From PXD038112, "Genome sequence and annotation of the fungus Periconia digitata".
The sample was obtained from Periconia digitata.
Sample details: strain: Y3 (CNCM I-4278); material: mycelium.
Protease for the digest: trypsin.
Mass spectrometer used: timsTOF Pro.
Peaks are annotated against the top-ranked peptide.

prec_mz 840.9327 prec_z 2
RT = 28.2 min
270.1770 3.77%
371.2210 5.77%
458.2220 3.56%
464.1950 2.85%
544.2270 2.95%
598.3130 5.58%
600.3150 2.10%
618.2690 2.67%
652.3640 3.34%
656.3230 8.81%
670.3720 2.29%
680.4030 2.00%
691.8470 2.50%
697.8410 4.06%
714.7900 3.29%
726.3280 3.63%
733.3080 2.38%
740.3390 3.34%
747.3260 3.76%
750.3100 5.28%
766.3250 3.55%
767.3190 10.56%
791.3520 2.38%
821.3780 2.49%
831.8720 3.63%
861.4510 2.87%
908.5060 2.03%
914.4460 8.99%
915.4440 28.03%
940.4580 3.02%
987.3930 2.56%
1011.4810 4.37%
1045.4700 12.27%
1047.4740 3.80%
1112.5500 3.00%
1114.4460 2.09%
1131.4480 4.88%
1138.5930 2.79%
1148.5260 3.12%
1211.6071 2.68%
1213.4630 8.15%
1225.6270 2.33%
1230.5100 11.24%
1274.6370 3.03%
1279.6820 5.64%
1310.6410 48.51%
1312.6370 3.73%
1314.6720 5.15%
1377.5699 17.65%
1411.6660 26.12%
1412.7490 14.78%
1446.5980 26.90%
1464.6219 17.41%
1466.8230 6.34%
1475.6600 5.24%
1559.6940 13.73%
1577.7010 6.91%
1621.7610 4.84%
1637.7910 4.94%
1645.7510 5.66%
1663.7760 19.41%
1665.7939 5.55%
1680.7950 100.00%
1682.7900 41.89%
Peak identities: 1310.6410 -> y12+, 1411.6660 -> y13+, 371.2210 -> b4+, 1314.6720 -> b13-H2O+, 1011.4810 -> y9+, 697.8410 -> y13-NH3++, 270.1770 -> b3+, 726.3280 -> y6+, 652.3640 -> b7-H2O+, 940.4580 -> y8+, 1112.5500 -> y10+, 464.1950 -> y4+, 670.3720 -> b7+
Top hit: AVVTPTTATLYVDDSK (prob. 90%)
Mods: none | Elemental formula: C74H121N17O27 | Theoretical neutral mass: 1679.8618 Da | Share of listed intensity explained: 20% | Backbone bonds with an ion: 7 of 15 | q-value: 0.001 | Organism: Periconia digitata | Measured neutral mass: 1679.851 Da | Cleavage: one end was not made by the enzyme | Order not shown by the fragments: A1-V3, P5-T6, T9-L10, Y11-V12, D13-K16